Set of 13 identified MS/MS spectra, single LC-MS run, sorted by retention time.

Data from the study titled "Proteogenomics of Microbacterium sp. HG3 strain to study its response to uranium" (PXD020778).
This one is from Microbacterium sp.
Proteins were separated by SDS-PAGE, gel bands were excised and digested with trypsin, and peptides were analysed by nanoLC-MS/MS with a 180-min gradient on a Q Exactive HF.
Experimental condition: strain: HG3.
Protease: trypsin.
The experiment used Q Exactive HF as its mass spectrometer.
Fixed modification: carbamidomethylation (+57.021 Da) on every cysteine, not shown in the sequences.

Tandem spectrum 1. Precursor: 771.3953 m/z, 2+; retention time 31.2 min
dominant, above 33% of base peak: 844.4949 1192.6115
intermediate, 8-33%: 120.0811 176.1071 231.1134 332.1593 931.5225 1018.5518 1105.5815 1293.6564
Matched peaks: 120.0811 [F immonium], 231.1134 [b2-H2O], 332.1593 [b3-H2O], 844.4949 [y8], 931.5225 [y9], 1018.5518 [y10], 1105.5815 [y11], 1192.6115 [y12], 1293.6564 [y13]
Possible identities:
1. FTTSSSSPTVTVATR | good
Formula: C65H108N18O25
Calculated mass: 1540.7733 Da
Precursor mass error: +1.8 ppm
Explained intensity: 93%
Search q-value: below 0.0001

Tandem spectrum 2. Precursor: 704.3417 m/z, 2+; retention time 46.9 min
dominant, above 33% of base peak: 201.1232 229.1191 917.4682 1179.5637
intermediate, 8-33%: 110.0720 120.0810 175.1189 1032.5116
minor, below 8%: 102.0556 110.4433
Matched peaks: 102.0556 [E immonium], 120.0810 [F immonium], 175.1189 [y1], 201.1232 [a2], 229.1191 [b2], 917.4682 [y8], 1179.5637 [y10]
Possible identities:
1. VEFDPTQTVSER | good
Formula: C60H94N16O23
Calculated mass: 1406.6678 Da
Precursor mass error: +0.8 ppm
Explained intensity: 90%
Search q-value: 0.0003

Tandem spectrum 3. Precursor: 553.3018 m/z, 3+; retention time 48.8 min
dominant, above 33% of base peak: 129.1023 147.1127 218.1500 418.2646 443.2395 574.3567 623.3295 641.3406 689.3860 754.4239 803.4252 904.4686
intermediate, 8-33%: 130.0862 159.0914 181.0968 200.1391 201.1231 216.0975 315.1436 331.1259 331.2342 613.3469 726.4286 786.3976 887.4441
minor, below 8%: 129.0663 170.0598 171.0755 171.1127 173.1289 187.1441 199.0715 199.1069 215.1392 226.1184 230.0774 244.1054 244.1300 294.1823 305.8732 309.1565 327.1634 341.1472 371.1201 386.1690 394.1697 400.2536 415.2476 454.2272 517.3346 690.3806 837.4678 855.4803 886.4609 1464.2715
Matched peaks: 129.0663 [GA internal], 129.1023 [y1-H2O], 130.0862 [y1-NH3], 147.1127 [y1], 159.0914 [W immonium], 171.1127 [PT-CO internal], 181.0968 [PT-H2O internal], 187.1441 [TI-CO internal], 199.1069 [PT internal], 200.1391 [y2-H2O], 201.1231 [y2-NH3], 215.1392 [TI internal], 216.0975 [TN internal], 218.1500 [y2], 226.1184 [GAP internal], 230.0774 [ND internal], 244.1300 [GVS internal], 315.1436 [WGA internal], 331.1259 [TND internal], 331.2342 [y3], 386.1690 [NDGV internal], 400.2536 [y4-H2O], 415.2476 [a4], 418.2646 [y4], 443.2395 [b4], 517.3346 [y5], 574.3567 [y6], 613.3469 [a6], 623.3295 [b6-H2O], 641.3406 [b6], 689.3860 [y7], 726.4286 [a7], 754.4239 [b7], 786.3976 [y8-NH3], 803.4252 [y8], 837.4678 [b8-H2O], 855.4803 [b8], 886.4609 [y9-H2O], 887.4441 [y9-NH3], 904.4686 [y9]
Possible identities:
1. KWGAPTITNDGVSIAK | firm
Formula: C74H120N20O23
Calculated mass: 1656.8835 Da
Precursor mass error: +0.0 ppm
Explained intensity: 93%
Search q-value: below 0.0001

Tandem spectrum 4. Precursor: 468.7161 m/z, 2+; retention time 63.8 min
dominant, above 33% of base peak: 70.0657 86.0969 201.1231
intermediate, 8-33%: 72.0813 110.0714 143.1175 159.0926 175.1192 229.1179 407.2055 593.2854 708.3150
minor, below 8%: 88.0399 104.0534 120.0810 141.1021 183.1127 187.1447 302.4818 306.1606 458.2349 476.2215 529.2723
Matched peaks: 86.0969 [L/I immonium], 88.0399 [a1], 104.0534 [M immonium], 159.0926 [W immonium], 175.1192 [y1], 201.1231 [a2], 229.1179 [b2], 306.1606 [y2], 407.2055 [y3], 593.2854 [y4], 708.3150 [y5]
Possible identities:
1. DLDWTMR | firm
Formula: C40H61N11O13S
Calculated mass: 935.4171 Da
Precursor mass error: +0.6 ppm
Explained intensity: 69%
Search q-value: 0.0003

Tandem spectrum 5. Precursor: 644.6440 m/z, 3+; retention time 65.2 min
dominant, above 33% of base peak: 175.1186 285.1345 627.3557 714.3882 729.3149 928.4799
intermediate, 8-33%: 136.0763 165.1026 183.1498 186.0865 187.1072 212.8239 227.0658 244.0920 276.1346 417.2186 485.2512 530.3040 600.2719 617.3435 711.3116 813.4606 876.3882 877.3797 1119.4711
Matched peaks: 175.1186 [y1], 187.1072 [VS internal], 244.0920 [QD internal], 276.1346 [FQ internal], 285.1345 [b2], 417.2186 [y3], 485.2512 [b4], 530.3040 [y4], 600.2719 [b5], 627.3557 [y5], 711.3116 [b6-H2O], 714.3882 [y6], 729.3149 [b6], 813.4606 [y7], 876.3882 [b7], 928.4799 [y8], 1119.4711 [b9]
Possible identities:
1. HFTVDEFQDVSPLQNR | firm
Formula: C85H126N24O28
Calculated mass: 1930.9173 Da
Precursor mass error: -3.7 ppm
Explained intensity: 87%
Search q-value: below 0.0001

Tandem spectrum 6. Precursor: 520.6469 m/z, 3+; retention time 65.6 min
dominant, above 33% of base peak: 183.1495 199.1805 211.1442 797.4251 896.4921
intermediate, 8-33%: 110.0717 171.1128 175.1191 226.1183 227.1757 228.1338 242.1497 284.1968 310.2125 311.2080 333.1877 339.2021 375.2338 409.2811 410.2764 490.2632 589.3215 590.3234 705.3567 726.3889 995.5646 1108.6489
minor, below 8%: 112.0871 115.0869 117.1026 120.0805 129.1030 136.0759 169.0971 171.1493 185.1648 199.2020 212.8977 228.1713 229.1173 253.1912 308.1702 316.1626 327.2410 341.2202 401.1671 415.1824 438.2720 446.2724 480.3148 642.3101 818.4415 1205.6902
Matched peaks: 110.0717 [H immonium], 112.0871 [R-NH3 immonium], 169.0971 [AP internal], 171.1128 [LG internal], 175.1191 [y1], 183.1495 [PL-CO internal], 199.1805 [a2], 211.1442 [PL internal], 226.1183 [GAP internal], 227.1757 [b2], 242.1497 [LGA internal], 284.1968 [b3], 308.1702 [VAH internal], 310.2125 [PLV internal], 339.2021 [LGAP internal], 375.2338 [y3], 409.2811 [PLVV internal], 480.3148 [PLVVA internal], 490.2632 [y4], 726.3889 [y6], 797.4251 [y7], 896.4921 [y8], 995.5646 [y9], 1108.6489 [y10], 1205.6902 [y11]
Possible identities:
1. LLGAPLVVAHVDVTR | firm
Formula: C71H122N20O19
Calculated mass: 1558.9195 Da
Precursor mass error: -0.4 ppm
Explained intensity: 79%
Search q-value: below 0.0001
Further peaks fit a co-eluting peptide: VQIADDVIDGSISAR/3 at m/z 520.27, with 228.1338 [b2], 333.1877 [y3], 341.2202 [b3], 446.2724 [y4], 590.3234 [y6], 642.3101 [b6], 705.3567 [y7], 818.4415 [y8]

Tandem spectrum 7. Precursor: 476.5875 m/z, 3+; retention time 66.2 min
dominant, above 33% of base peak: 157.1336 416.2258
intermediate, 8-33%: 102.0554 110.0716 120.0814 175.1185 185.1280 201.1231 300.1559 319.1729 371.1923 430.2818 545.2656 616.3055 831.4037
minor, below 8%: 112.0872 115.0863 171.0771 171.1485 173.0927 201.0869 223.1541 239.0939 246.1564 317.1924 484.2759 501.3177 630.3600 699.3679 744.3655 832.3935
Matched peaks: 102.0554 [E immonium], 112.0872 [R-NH3 immonium], 157.1336 [a2], 173.0927 [AE-CO internal], 175.1185 [y1], 185.1280 [b2], 201.0869 [AE internal], 201.1231 [IS internal], 300.1559 [LAD internal], 319.1729 [y3], 371.1923 [b4], 416.2258 [y4], 484.2759 [b5], 545.2656 [y5], 616.3055 [y6], 744.3655 [y8], 831.4037 [y9]
Possible identities:
1. ALADIISGAAEPSGR | firm
Formula: C60H102N18O22
Calculated mass: 1426.7416 Da
Precursor mass error: -0.7 ppm
Explained intensity: 81%
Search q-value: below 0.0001

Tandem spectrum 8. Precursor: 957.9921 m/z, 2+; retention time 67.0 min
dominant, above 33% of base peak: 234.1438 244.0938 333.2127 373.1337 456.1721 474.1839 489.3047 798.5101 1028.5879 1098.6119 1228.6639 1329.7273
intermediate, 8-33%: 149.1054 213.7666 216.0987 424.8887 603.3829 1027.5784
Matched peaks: 216.0987 [a2], 234.1438 [y2], 244.0938 [b2], 333.2127 [y3], 373.1337 [b3], 456.1721 [b4-H2O], 474.1839 [b4], 489.3047 [y5], 798.5101 [y8], 1027.5784 [y11], 1098.6119 [y12]
Possible identities:
1. NEETLTEAGGDPVLGVVSK | good
Formula: C81H135N21O32
Calculated mass: 1913.9582 Da
Precursor mass error: +6.0 ppm
Explained intensity: 63%
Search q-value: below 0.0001

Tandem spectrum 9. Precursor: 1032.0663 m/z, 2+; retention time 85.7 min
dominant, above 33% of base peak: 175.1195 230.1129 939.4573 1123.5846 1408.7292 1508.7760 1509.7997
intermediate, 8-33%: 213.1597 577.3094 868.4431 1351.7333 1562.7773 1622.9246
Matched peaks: 175.1195 [y1], 213.1597 [b2], 230.1129 [TQ internal], 577.3094 [y5], 868.4431 [y7], 939.4573 [y8], 1123.5846 [y10], 1508.7760 [y14]
Possible identities:
1. VLTQLTGQVALAQYPSFAR | good
Formula: C94H151N25O27
Calculated mass: 2062.1211 Da
Precursor mass error: -1.5 ppm
Explained intensity: 60%
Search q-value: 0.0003

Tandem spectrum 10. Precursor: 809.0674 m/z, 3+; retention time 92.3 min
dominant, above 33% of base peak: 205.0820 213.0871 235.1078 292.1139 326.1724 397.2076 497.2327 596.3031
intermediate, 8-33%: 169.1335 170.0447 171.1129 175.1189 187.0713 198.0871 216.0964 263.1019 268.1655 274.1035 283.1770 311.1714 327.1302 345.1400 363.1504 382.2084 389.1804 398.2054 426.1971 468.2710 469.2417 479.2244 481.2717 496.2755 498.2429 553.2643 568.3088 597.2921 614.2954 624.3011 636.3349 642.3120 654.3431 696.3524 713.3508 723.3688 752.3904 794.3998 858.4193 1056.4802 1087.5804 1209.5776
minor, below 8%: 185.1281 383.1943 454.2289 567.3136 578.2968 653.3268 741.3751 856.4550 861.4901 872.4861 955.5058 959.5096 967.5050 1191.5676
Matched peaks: 187.0713 [y2-H2O], 198.0871 [TGG-H2O internal], 205.0820 [y2], 216.0964 [TGG internal], 268.1655 [PVA internal], 274.1035 [y3-H2O], 292.1139 [y3], 311.1714 [GGPV internal], 326.1724 [PDL internal], 327.1302 [b4], 345.1400 [y4-H2O], 363.1504 [y4], 397.2076 [PDLA internal], 398.2054 [a5], 426.1971 [b5], 469.2417 [a6], 479.2244 [b6-H2O], 496.2755 [PDLAV internal], 497.2327 [b6], 567.3136 [PDLAVA internal], 568.3088 [a7], 578.2968 [b7-H2O], 596.3031 [b7], 653.3268 [b8], 752.3904 [b9], 858.4193 [y9], 1191.5676 [b15-H2O], 1209.5776 [b15]
Possible identities:
1. DGGPVAVGVNTGGGAISGTPDLAVASGE | good
Formula: C101H165N29O40
Calculated mass: 2424.1769 Da
Precursor mass error: +1.4 ppm
Explained intensity: 57%
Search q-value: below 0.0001

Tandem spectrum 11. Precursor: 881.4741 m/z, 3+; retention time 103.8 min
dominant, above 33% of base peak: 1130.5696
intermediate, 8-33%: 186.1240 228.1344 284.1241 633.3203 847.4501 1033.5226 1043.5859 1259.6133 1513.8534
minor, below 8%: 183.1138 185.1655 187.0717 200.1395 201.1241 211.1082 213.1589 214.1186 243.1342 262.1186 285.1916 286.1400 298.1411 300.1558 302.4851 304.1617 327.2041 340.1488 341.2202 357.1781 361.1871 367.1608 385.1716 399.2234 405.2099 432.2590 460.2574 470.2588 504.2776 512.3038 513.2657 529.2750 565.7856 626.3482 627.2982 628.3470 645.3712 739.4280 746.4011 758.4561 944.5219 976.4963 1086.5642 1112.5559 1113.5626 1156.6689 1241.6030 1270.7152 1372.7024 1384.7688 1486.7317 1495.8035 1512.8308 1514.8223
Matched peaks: 183.1138 [VT-H2O internal], 185.1655 [VI-CO internal], 186.1240 [b2], 187.0717 [GE internal], 200.1395 [LN-CO internal], 201.1241 [VT internal], 213.1589 [VI internal], 214.1186 [NV internal], 228.1344 [LN internal], 243.1342 [LE internal], 262.1186 [FN internal], 284.1241 [EPG internal], 285.1916 [b3], 286.1400 [GEV internal], 300.1558 [IGE internal], 304.1617 [y2], 327.2041 [NVI internal], 341.2202 [LNL internal], 357.1781 [NLE internal], 361.1871 [VFN internal], 385.1716 [PGET internal], 399.2234 [VIGE internal], 405.2099 [y3], 432.2590 [b4], 460.2574 [VFNV internal], 470.2588 [LNLE internal], 504.2776 [y4], 529.2750 [b5-NH3], 565.7856 [y10 2+], 627.2982 [PGETIE internal], 628.3470 [b6-NH3], 633.3203 [y5], 645.3712 [b6], 746.4011 [y6], 758.4561 [b7], 847.4501 [y7], 944.5219 [b9], 976.4963 [y8], 1033.5226 [y9], 1043.5859 [b10], 1112.5559 [y10-H2O], 1130.5696 [y10], 1156.6689 [b11], 1241.6030 [y11-H2O], 1259.6133 [y11], 1270.7152 [b12], 1372.7024 [y12], 1486.7317 [y13], 1495.8035 [b14-NH3], 1512.8308 [b14]
Possible identities:
1. GKVFNVIGEVLNLEPGETIEVTER | firm
Formula: C117H192N30O39
Calculated mass: 2641.3963 Da
Precursor mass error: +1.6 ppm
Explained intensity: 91%
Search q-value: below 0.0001

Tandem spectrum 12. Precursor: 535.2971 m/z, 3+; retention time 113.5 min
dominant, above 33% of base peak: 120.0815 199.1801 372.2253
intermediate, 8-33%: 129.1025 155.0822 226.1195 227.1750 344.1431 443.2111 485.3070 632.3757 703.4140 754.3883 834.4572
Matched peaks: 120.0815 [F immonium], 129.1025 [y1-H2O], 155.0822 [PG internal], 199.1801 [a2], 226.1195 [PGA internal], 227.1750 [b2], 344.1431 [LDD internal], 372.2253 [y4], 443.2111 [LDDV internal], 485.3070 [y5], 632.3757 [y6], 703.4140 [y7], 834.4572 [y8]
Possible identities:
1. LILDDVTMAFLPGAK | good
Formula: C74H122N16O21S
Calculated mass: 1602.8691 Da
Precursor mass error: +0.2 ppm
Explained intensity: 97%
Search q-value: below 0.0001

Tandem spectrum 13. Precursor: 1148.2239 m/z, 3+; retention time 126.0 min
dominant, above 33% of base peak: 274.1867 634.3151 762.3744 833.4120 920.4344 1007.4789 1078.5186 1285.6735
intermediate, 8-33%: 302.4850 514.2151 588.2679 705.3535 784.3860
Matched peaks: 274.1867 [y2], 514.2151 [PTEAD internal], 588.2679 [b5], 634.3151 [y6], 705.3535 [y7], 762.3744 [y8], 784.3860 [b7], 833.4120 [y9], 920.4344 [y10], 1007.4789 [y11], 1078.5186 [y12]
Possible identities:
1. QTETQPVWGLGDPTEADILAELASSAGASASDVR | good
Formula: C146H232N40O56
Calculated mass: 3441.6536 Da
Precursor mass error: -1.1 ppm
Explained intensity: 88%
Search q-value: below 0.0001